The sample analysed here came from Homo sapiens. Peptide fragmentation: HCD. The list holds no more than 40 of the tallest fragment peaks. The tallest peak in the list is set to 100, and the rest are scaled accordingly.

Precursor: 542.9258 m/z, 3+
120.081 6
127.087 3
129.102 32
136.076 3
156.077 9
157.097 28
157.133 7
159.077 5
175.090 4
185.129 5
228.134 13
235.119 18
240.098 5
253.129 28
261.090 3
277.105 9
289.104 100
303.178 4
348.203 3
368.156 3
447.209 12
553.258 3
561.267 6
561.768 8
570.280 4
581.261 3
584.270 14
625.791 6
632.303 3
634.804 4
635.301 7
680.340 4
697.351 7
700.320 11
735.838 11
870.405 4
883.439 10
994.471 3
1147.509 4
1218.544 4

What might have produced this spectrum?
  [Carbamyl]-LAMEQQWLHGHPH	0.99

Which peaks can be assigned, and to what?
y1 156.077
y2 253.129
y4 447.209
y5 584.270
y6 697.351
y7 883.439
y9(2+) 570.280
y10(2+) 634.804
y11(2+) 700.320
y12(2+) 735.838
b1 157.097
b2 228.134
y2-H2O 235.119
y8-NH3 994.471
y9-NH3(2+) 561.768
y10-H2O(2+) 625.791
a1 129.102
int ME 261.090

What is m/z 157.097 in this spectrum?
The ion at m/z 157.097 is b1, corresponding to the first residue (L), charge 1+.

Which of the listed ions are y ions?
y1, y2, y4, y5, y6, y7, y9, y10, y11 and y12.

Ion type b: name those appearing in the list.
b1 and b2.

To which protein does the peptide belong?
Arginine-glutamic acid dipeptide repeats protein (RERE, Q9P2R6), residues 1530 to 1542.